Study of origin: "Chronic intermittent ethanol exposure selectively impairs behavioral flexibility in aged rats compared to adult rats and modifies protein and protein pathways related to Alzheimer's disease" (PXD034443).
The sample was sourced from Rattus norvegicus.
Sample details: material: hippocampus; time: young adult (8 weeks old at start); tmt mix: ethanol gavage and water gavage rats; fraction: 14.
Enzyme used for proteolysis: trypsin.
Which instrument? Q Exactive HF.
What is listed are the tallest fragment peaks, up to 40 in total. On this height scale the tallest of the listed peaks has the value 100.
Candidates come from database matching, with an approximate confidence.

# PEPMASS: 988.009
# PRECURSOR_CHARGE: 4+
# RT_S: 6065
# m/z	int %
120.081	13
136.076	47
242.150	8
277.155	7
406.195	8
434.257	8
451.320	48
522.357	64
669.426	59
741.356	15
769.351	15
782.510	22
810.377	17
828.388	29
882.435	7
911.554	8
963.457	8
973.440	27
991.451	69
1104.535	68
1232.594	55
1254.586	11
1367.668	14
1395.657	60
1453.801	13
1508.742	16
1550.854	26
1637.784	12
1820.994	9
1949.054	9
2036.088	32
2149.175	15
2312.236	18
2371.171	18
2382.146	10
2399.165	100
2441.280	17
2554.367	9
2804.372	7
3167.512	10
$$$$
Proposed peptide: [TMTpro]-EFC[Carbamidomethyl]SYLQYLEYLSQNRPPPNAYELFAK[TMTpro]
Est. probability: 99%
Elemental formula: C171[13C]14H272N38[15N]4O51S
Explained intensity: 97%
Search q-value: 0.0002
Neutral mass: 3948.007 Da
Order taken from the database: F2-C3, N15-R16, P18-N20, A21-Y22
Identified fragments: b16 = 2399.165, b5 = 991.451, b6 = 1104.535, y2 = 522.357, b8 = 1395.657, y3 = 669.426, b7 = 1232.594, y1 = 451.320, Y immonium = 136.076, y15 = 2036.088, b4 = 828.388, b5-H2O = 973.440, y11 = 1550.854, y4 = 782.510, a16 = 2371.171, y17 = 2312.236, y18 = 2441.280, b4-H2O = 810.377, b9 = 1508.742, y16 = 2149.175, b3 = 741.356, a8 = 1367.668, F immonium = 120.081, y10 = 1453.801, b10 = 1637.784, b16-NH3 = 2382.146, b23 = 3167.512, y13 = 1820.994, y19 = 2554.367, y14 = 1949.054, a5 = 963.457, y5 = 911.554, internal LQ = 242.150, b1 = 434.257, internal YLE = 406.195, b20 = 2804.372, internal YL = 277.155